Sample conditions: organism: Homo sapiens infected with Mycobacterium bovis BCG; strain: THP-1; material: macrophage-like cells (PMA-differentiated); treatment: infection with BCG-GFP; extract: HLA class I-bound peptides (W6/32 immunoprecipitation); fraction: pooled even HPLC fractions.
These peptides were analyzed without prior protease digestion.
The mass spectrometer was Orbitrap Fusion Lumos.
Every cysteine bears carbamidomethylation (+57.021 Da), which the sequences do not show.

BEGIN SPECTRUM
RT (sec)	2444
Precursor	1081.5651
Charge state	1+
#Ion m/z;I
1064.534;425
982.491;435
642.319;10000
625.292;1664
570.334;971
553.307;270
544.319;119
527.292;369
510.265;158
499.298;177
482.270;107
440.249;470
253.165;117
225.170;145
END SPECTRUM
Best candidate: RLQEDPPAGV - 60%
Observed mass: 1080.558 Da
Peak annotations: y5 = 440.249; a4 = 499.298; b4 = 527.292; b5-NH3 = 625.292; b5 = 642.319; precursor-NH3 = 1064.534